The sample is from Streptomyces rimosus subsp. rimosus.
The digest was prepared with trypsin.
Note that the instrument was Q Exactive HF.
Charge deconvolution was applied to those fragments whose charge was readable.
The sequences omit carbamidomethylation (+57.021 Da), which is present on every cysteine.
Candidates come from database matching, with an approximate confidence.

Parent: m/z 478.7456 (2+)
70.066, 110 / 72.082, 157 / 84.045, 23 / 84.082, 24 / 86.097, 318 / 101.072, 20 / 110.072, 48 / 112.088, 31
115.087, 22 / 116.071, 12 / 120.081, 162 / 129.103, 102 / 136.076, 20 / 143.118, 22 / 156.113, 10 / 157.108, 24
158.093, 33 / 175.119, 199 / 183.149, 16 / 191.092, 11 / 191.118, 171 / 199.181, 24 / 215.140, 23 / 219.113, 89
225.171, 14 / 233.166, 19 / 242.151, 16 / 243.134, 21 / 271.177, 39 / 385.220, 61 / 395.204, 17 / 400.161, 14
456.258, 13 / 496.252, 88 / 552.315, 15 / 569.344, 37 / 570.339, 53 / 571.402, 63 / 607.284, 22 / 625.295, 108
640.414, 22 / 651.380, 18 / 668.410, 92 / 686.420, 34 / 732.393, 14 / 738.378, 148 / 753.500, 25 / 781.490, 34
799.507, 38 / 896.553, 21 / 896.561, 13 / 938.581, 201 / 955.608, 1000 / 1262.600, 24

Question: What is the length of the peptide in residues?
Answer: Length: 8 residues.

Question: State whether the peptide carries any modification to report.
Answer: Modifications to report: none.

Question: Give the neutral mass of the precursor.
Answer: 955.477 Da, i.e. (m/z − 1.00728) × 2.

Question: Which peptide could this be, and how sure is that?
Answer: AFLETGYR
Est. probability: 99%

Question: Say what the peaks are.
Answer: 84.045 immonium E-H2O | 86.097 immonium L/I | 112.088 immonium R-NH3 | 120.081 immonium F | 136.076 immonium Y | 157.108 y1-H2O | 158.093 y1-NH3 | 175.119 y1 | 191.118 a2 | 219.113 b2 | 395.204 y3 | 496.252 y4 | 607.284 y5-H2O | 625.295 y5 | 738.378 y6